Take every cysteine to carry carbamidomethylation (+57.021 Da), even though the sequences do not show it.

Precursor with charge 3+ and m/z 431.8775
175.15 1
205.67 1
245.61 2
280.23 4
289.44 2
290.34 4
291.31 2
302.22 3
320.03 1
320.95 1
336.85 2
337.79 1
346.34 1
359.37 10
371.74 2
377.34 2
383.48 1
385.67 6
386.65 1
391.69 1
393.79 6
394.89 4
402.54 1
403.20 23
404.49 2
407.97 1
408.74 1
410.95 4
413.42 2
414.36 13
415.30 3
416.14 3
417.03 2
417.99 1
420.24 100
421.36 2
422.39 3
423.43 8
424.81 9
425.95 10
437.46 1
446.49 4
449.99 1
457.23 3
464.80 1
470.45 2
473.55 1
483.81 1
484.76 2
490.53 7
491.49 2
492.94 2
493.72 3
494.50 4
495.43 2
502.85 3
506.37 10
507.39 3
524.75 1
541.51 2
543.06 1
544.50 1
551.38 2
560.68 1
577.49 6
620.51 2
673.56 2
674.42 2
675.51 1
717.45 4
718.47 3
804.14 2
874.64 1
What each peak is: 290.34 (y2), 490.53 (y4), 577.49 (y5), 506.37 (b4), 302.22 (b5^2+), 717.45 (b6), 359.37 (b6^2+), 446.49 (b8^2+), 502.85 (b9^2+), 425.95 (p-H2O^3+), 491.49 (y4 isotope), 507.39 (b4 isotope)
Ranking:
1. ARDYPNSSLDR (confidence 0.99)
Elemental formula: C53H84N18O20 | Theoretical neutral mass: 1292.6109 Da | Precursor mass error: -0.2 ppm | Intensity explained: 20% | Cleavages seen: 6 of 10 | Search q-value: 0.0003 | Taxon: Trypanosoma brucei | Residues the ladder does not order: A1-Y4, D10-R11

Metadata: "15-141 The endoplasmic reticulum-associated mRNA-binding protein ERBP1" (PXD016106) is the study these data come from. The material is from Trypanosoma brucei. Conditions of this sample: material: bloodstream-form cells, affinity-purified protein complexes; extract: tandem affinity purification eluate. The proteins had been digested by trypsin. How were the spectra acquired? On LTQ Orbitrap, using CID. Fragment m/z values are accurate only to about 0.5.